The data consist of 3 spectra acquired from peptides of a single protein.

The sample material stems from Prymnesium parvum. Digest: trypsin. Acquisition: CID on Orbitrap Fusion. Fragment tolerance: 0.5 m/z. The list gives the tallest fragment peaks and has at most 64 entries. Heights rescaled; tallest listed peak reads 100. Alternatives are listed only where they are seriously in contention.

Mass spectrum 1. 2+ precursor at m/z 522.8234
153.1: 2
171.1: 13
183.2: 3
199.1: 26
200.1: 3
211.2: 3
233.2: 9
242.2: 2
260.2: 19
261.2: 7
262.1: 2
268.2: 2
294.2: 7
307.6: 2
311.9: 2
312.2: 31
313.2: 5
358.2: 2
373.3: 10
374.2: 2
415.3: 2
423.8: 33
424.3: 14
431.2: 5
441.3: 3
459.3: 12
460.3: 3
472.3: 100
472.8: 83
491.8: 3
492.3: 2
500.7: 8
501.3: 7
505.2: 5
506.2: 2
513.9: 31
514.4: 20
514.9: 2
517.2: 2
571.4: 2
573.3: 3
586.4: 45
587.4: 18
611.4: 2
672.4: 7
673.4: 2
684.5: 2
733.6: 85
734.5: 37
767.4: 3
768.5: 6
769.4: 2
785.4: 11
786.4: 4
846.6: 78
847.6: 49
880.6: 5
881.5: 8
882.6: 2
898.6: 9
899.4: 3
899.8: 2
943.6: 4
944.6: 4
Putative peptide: TPLFNVLLK
Probability: 0.99
Annotation: 171.1 -> a2; 199.1 -> b2; 242.2 -> y2-H2O; 260.2 -> y2; 294.2 -> b3-H2O; 312.2 -> b3; 373.3 -> y3; 374.2 -> y3 M+1; 423.8 -> y7^2; 431.2 -> a4; 441.3 -> b4-H2O; 459.3 -> b4; 460.3 -> b4 M+1; 472.3 -> y4; 513.9 -> precursor-H2O^2; 573.3 -> b5; 586.4 -> y5; 587.4 -> y5 M+1; 672.4 -> b6; 673.4 -> b6 M+1; 733.6 -> y6; 734.5 -> y6 M+1; 767.4 -> b7-H2O; 768.5 -> b7-NH3; 769.4 -> b7-NH3 M+1; 785.4 -> b7; 786.4 -> b7 M+1; 846.6 -> y7; 847.6 -> y7 M+1; 880.6 -> b8-H2O; 881.5 -> b8-NH3; 882.6 -> b8-NH3 M+1; 898.6 -> b8; 899.4 -> b8 M+1; 943.6 -> y8

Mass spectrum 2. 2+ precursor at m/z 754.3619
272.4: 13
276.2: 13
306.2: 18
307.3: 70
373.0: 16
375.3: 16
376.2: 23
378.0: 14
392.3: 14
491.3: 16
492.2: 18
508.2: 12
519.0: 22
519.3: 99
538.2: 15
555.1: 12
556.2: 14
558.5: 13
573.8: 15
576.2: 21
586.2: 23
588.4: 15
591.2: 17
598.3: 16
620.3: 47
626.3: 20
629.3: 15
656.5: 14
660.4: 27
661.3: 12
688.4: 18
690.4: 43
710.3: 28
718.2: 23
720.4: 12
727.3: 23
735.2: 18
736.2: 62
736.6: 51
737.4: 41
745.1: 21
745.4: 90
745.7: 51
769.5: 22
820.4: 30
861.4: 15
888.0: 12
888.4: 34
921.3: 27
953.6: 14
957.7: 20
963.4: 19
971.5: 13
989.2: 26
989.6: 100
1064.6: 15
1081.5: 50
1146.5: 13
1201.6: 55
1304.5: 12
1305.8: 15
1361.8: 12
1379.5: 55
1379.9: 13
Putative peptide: KGQLC(+57.02)TSLTPDC(+57.02)K
Probability: 0.99
Annotation: 307.3 -> y2; 519.3 -> y4; 620.3 -> y5; 688.4 -> b6; 690.4 -> y12^2; 745.4 -> precursor-H2O^2; 820.4 -> y7; 888.4 -> b8; 921.3 -> y8; 971.5 -> b9-H2O; 989.6 -> b9; 1081.5 -> y9; 1201.6 -> b11; 1304.5 -> y11-H2O; 1379.5 -> y12

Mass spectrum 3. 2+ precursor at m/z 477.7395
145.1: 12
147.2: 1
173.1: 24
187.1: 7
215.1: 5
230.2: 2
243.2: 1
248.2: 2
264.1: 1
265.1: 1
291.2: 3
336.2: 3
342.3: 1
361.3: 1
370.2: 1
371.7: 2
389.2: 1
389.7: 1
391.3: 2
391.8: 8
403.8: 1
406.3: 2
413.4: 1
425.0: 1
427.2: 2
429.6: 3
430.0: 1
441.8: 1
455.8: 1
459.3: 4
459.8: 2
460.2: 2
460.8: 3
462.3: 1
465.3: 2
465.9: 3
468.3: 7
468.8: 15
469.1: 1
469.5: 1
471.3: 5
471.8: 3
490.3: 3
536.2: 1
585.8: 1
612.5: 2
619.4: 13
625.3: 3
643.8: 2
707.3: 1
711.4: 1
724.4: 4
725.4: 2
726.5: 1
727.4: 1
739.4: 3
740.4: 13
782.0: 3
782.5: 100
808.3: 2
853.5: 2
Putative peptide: TAYEELTK
Probability: 0.99
Annotation: 145.1 -> a2; 173.1 -> b2; 248.2 -> y2; 336.2 -> b3; 391.8 -> y6^2; 427.2 -> y7^2; 465.3 -> b4; 468.8 -> precursor-H2O^2; 490.3 -> y4; 619.4 -> y5; 782.5 -> y6; 808.3 -> b7; 853.5 -> y7

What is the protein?
AMP-dependent synthetase/ligase domain-containing protein (AB1Y20_017771, A0AB34JMP8).

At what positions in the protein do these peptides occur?
KGQLCTSLTPDCK (117-129), TAYEELTK (130-137), TPLFNVLLK (480-488).

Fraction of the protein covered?
Sequence coverage: 30/788 residues, 4%.